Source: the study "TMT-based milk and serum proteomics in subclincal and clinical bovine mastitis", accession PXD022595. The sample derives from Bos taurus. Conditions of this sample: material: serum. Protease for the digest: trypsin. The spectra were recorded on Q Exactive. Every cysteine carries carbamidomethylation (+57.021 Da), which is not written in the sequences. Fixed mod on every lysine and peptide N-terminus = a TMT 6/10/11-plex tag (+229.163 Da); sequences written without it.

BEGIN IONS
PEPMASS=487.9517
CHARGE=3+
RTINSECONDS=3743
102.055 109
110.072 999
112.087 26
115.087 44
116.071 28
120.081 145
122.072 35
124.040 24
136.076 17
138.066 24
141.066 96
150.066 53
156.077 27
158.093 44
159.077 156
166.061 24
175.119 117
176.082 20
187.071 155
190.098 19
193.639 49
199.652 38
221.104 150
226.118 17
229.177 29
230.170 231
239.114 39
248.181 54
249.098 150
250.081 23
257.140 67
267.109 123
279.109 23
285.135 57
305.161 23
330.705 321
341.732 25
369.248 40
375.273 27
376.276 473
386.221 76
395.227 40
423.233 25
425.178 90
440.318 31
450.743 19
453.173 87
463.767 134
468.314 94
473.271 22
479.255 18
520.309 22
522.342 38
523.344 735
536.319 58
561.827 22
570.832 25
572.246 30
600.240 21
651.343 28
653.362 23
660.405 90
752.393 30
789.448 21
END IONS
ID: RVPQTDLTFR
How sure: 90%
Molecular formula: C62[13C]4H109N18[15N]O18
Monoisotopic mass: 1460.8303 Da
Cleavages seen: 7 of 9
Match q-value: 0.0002
Protein: Apolipoprotein B (APOB, E1BNR0)
Order not shown by the fragments: V2-Q4
Labelled peaks: 175.119 = y_1; 423.233 = y_3; 536.319 = y_4; 651.343 = y_5; 752.393 = y_6; 193.639 = b_1 2+; 463.767 = b_6 2+; 520.309 = b_7 2+; 570.832 = b_8 2+; 158.093 = y_1-NH3; 305.161 = y_2-NH3; 468.314 = b_2-NH3; 561.827 = b_8-H2O 2+; 112.087 = immonium R-NH3; 120.081 = immonium F; 230.170 = tag ion